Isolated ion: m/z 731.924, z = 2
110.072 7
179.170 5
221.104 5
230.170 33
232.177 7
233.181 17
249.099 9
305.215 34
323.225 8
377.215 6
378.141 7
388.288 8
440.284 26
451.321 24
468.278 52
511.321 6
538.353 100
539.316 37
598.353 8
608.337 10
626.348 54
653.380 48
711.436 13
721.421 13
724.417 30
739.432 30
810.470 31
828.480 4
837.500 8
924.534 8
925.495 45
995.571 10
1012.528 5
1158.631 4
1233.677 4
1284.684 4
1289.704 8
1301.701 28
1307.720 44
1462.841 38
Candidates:
- (+304.21)-YASIAN(+0.98)SK(+304.21): 99%
PTMs: a TMTpro tag on the N-terminus, deamidation on N6 and a TMTpro tag on K8; Molecular formula: C53[13C]14H109N11[15N]4O20; Calculated monoisotopic mass: 1461.8324 Da; Matched intensity: 75%; Bonds covered: 7 of 7; Protein: Antithrombin-III (SERPINC1, A0A9F2KUX5); Position in protein: 277-284; Taxon: Python bivittatus; Precursor neutral mass: 1461.833 Da; Order taken from the database: none
Annotated peaks:
110.072 7 n/a
179.170 5 n/a
221.104 5 n/a
230.170 33 n/a
232.177 7 n/a
233.181 17 n/a
249.099 9 n/a
305.215 34 intact tag
323.225 8 n/a
377.215 6 n/a
378.141 7 n/a
388.288 8 n/a
440.284 26 a1
451.321 24 y1
468.278 52 b1
511.321 6 a2
538.353 100 y2
539.316 37 b2
598.353 8 a3
608.337 10 b3-H2O
626.348 54 b3
653.380 48 y3
711.436 13 a4
721.421 13 b4-H2O
724.417 30 y4
739.432 30 b4
810.470 31 b5
828.480 4 n/a
837.500 8 y5
924.534 8 y6
925.495 45 b6
995.571 10 y7
1012.528 5 b7
1158.631 4 n/a
1233.677 4 n/a
1284.684 4 n/a
1289.704 8 n/a
1301.701 28 n/a
1307.720 44 n/a
1462.841 38 prec

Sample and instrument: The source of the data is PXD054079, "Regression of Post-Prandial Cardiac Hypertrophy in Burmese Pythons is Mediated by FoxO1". The sample derives from Python bivittatus. Recorded for this sample: material: heart ventricle tissue; mixed: pooled feeding timepoints (TMT multiplex). Protease: trypsin. The instrument used was Q Exactive HF-X. Charge deconvolution was applied to those fragments whose charge was readable.